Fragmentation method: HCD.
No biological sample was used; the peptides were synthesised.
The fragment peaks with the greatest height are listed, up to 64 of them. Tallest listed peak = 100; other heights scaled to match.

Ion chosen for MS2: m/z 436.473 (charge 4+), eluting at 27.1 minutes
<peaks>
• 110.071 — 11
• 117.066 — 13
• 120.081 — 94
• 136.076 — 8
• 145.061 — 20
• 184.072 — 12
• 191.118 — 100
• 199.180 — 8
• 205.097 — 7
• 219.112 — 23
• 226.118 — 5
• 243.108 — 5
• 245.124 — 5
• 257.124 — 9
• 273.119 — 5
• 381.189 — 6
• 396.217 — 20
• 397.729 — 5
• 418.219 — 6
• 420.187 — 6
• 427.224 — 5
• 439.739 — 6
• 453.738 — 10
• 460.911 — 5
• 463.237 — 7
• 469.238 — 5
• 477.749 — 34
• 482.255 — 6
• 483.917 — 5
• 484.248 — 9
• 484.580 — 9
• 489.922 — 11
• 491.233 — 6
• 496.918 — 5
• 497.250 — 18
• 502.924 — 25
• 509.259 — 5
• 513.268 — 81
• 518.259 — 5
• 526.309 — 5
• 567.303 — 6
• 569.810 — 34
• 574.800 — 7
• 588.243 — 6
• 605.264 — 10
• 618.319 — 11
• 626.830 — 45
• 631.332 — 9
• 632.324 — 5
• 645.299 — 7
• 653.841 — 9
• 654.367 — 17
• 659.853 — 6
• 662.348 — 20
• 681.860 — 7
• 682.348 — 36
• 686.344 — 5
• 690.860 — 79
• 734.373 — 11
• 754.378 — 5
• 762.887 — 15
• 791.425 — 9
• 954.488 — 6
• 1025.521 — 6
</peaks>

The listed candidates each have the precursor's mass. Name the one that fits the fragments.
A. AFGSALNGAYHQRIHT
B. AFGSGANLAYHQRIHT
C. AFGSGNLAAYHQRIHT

Answer: B
Tally of matched b and y ions: 15 for A, 21 for B and 17 for C.

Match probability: 99%
Peak annotations:
  191.12 a2
  120.08 F immonium
  513.27 y8++
  690.86 y12++
  626.83 y10++
  682.35 y12-NH3++
  477.75 y7++
  569.81 y9++
  219.11 b2
  145.06 GS internal
  396.22 y6++
  662.35 y11++
  654.37 y5
  762.89 y14++
  117.07 GS-CO internal
  110.07 H immonium
  618.32 y10-NH3++
  734.37 y13++
  489.92 y13+++
  605.26 b7
  791.43 y6
  653.84 y11-NH3++
  257.12 y2
  136.08 Y immonium
  205.10 FG internal
  681.86 y12-H2O++
  954.49 y7
  588.24 b7-NH3
  1025.52 y8
  420.19 b5
  418.22 y10+++
  469.24 y7-NH3++
  526.31 y4
  754.38 y14-NH3++
  460.91 y12+++
  273.12 GSGA internal
  243.11 GAN internal